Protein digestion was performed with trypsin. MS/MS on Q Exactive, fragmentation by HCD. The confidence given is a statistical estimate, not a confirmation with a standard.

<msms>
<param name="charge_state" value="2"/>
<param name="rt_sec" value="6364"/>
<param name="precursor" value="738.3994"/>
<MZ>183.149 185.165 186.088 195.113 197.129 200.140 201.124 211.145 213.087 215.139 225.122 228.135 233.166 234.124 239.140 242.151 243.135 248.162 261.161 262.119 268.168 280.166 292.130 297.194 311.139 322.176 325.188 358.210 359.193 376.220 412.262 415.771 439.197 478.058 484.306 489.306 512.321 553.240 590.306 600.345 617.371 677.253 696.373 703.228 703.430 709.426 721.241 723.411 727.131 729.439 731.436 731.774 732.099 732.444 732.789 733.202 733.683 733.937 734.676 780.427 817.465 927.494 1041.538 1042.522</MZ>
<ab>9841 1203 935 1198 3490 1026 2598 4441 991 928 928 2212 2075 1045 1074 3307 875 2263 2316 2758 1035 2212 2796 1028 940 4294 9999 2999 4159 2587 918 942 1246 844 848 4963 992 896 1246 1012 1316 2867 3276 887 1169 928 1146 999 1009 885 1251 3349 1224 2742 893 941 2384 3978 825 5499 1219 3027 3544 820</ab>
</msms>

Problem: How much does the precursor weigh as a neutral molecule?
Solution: In daltons, 1474.784, from (m/z − 1.00728) × 2.

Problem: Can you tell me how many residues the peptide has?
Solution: Length: 12 residues.

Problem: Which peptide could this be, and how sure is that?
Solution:
* (-17.03)-QLPLNFYQIQTK, 99%

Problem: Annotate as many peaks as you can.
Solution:
  197.13 a2
  225.12 b2
  248.16 y2
  322.18 b3
  325.19 int(PLN)
  358.21 y3-H2O
  359.19 y3-NH3
  376.22 y3
  439.20 int(FYQ)
  489.31 y4
  553.24 int(NFYQ)
  617.37 y5
  696.37 b6
  780.43 y6
  927.49 y7
  1041.54 y8

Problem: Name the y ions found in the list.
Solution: y2, y3, y4, y5, y6, y7 and y8.

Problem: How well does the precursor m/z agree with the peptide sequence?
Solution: With a calculated m/z of 738.3983, the error comes to +1.5 ppm.